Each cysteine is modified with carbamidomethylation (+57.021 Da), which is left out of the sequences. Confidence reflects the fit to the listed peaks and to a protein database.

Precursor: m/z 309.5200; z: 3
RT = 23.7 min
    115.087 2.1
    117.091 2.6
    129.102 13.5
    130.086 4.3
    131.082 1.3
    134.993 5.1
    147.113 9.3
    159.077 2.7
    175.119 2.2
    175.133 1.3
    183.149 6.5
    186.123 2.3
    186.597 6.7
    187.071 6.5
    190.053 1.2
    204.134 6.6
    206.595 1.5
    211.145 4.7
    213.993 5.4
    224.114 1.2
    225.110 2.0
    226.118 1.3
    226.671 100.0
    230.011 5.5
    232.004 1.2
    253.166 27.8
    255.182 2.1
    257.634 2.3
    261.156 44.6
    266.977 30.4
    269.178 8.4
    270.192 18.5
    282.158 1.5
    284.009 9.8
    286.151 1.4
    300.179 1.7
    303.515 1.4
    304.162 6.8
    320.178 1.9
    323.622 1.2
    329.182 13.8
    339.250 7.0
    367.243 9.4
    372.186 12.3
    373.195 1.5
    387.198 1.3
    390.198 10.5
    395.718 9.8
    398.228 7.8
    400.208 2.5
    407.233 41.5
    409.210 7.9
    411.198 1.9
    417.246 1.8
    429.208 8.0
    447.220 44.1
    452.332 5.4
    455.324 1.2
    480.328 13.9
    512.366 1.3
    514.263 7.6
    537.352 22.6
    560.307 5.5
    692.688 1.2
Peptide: IRPLGEGGK 99%
PTMs: none | Calculated monoisotopic mass: 925.5345 Da | Share of listed intensity explained: 62% | Backbone bonds with an ion: 8 of 8 | Observed mass: 925.538 Da | Residues whose order the peaks leave open: none
Annotated peaks:
m/z 147.113: y1
m/z 204.134: y2
m/z 261.156: y3
m/z 131.082: y3++
m/z 390.198: y4
m/z 447.220: y5
m/z 224.114: y5++
m/z 560.307: y6
m/z 329.182: y7++
m/z 407.233: y8++
m/z 270.192: b2
m/z 367.243: b3
m/z 480.328: b4
m/z 537.352: b5
m/z 269.178: b5++
m/z 129.102: y1-H2O
m/z 130.086: y1-NH3
m/z 186.123: y2-H2O
m/z 372.186: y4-H2O
m/z 186.597: y4-H2O++
m/z 429.208: y5-H2O
m/z 320.178: y7-H2O++
m/z 398.228: y8-H2O++
m/z 253.166: b2-NH3
m/z 175.119: b3-H2O++
m/z 339.250: a3
m/z 452.332: a4
m/z 303.515: p-H2O+++
m/z 159.077: GE-CO internal
m/z 183.149: PL-CO internal
m/z 187.071: GE internal
m/z 211.145: PL internal

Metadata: Material from Homo sapiens was analysed. Fragmentation by HCD.